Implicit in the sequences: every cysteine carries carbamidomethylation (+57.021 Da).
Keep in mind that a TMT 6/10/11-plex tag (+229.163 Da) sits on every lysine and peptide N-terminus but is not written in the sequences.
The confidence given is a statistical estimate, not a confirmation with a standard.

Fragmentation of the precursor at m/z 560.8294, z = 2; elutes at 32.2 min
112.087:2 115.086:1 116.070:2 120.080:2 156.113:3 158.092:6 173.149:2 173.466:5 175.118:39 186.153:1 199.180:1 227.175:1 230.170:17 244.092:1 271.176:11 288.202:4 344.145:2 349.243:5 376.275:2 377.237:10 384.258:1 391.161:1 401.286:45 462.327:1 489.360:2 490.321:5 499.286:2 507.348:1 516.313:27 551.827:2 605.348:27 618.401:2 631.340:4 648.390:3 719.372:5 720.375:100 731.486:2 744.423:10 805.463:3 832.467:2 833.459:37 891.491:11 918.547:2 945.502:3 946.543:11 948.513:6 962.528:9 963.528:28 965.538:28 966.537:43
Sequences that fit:
1. FLDDILR (confident)
PTMs: only the fixed ones; Molecular formula: C49[13C]4H86N11[15N]O14; Monoisotopic mass: 1119.6491 Da; Cleavages seen: 6 of 6; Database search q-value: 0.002; Protein's organism: Chaetomium thermophilum; Observed mass: 1119.644 Da; Order not fixed by the main ion series: none
Ion assignments: [(720.375, "b4"), (401.286, "y3"), (175.118, "y1"), (833.459, "b5"), (605.348, "b3"), (516.313, "y4"), (230.170, "intact tag"), (946.543, "b6"), (271.176, "y2-NH3"), (377.237, "b1"), (744.423, "y6"), (158.092, "y1-NH3"), (490.321, "b2"), (349.243, "a1"), (631.340, "y5"), (288.202, "y2"), (805.463, "a5"), (918.547, "a6"), (344.145, "int LDD"), (551.827, "precursor-H2O^2+"), (112.087, "imm(R-NH3)"), (120.080, "imm(F)"), (499.286, "y4-NH3"), (199.180, "int IL-CO"), (384.258, "y3-NH3"), (227.175, "int IL"), (462.327, "a2")]

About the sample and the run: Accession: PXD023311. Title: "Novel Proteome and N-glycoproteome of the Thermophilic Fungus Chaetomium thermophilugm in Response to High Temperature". Material from Thermochaetoides thermophila was analysed. Experimental condition: strain: CGMCC 3.17990; material: mycelium; medium: CCM medium; time: 3 days growth; temperature: 30, 50 and 55 °C mixed in one TMT set; fraction: 7. The peptides come from proteins digested with trypsin. Fragmentation by HCD; spectra measured on Q Exactive Plus.